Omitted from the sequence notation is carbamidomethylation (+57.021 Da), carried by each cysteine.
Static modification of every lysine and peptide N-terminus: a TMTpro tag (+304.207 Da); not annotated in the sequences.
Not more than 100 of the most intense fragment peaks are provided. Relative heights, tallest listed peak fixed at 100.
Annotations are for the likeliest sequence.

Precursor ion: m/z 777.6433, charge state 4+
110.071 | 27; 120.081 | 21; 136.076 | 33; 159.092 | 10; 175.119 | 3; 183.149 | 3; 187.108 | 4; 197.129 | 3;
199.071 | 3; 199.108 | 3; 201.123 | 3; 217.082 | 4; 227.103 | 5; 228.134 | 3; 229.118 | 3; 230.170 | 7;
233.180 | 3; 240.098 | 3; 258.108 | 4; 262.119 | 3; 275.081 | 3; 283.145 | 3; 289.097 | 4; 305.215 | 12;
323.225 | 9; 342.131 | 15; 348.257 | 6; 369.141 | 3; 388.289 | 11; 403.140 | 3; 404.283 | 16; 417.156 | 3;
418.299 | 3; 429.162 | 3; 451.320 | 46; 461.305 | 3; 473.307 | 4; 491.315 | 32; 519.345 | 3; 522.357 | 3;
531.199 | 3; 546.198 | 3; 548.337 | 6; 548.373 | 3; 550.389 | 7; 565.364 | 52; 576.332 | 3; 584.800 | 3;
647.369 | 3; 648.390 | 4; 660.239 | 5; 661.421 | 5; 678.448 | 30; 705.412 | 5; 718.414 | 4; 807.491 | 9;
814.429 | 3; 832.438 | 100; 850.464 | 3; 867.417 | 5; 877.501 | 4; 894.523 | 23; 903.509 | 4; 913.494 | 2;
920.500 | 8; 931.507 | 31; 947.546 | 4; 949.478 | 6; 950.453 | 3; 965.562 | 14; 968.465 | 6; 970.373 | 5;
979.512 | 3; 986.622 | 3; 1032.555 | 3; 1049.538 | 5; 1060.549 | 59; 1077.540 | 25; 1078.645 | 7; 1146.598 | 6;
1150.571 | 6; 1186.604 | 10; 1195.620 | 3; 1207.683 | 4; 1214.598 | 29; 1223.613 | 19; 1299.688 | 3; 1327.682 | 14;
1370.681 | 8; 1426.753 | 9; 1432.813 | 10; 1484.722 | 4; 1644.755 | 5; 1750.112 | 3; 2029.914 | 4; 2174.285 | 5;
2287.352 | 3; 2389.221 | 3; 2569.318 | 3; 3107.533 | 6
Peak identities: immonium F = 120.081; immonium Y = 136.076; int SE-H2O = 199.071; int PE-CO = 199.108; int VE-CO = 201.123; int SE = 217.082; int PE = 227.103; int LN = 228.134; int VE = 229.118; int QE-H2O = 240.098; int QE = 258.108; int FN = 262.119; int NC = 275.081; int CQ = 289.097; whole tag = 305.215; int PED = 342.131; int NCQ = 403.140; b1 = 404.283; int CQQ = 417.156; int SPED = 429.162; y1 = 451.320; b2-H2O = 473.307; b2 = 491.315; int NCQQ = 531.199; int CQQE = 546.198; y2-NH3 = 548.337; y2 = 565.364; y3-NH3 = 661.421; y3 = 678.448; y4 = 807.491; b5-H2O = 814.429; b5 = 832.438; y5-NH3 = 877.501; y5 = 894.523; a6 = 903.509; b6-H2O = 913.494; b6 = 931.507; y6-H2O = 947.546; y6 = 965.562; a7 = 1032.555; b7 = 1060.549; y7 = 1078.645; a8 = 1195.620; y8 = 1207.683; b8 = 1223.613; b9 = 1370.681; b10 = 1484.722; b11 = 1644.755; b14 = 2029.914; prec = 3107.533
Proposed peptide: VSPEDVEYFNCQQELASELNK (confidence 99%)
PTMs: only the fixed ones; Precursor error: +0.9 ppm; Backbone bonds with an ion: 17 of 20; Protein match: Chromodomain helicase DNA binding protein 2 (Chd2, A0A0G2KA92); Protein's organism: Rattus norvegicus

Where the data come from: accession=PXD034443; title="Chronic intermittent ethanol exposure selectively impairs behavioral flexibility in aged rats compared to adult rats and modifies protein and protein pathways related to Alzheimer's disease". This sample is of Rattus norvegicus origin. Experimental condition: material: hippocampus; time: young adult (8 weeks old at start); tmt mix: ethanol gavage and water gavage rats; fraction: 16. Proteolysis was carried out with trypsin. For these measurements the instrument was Q Exactive HF.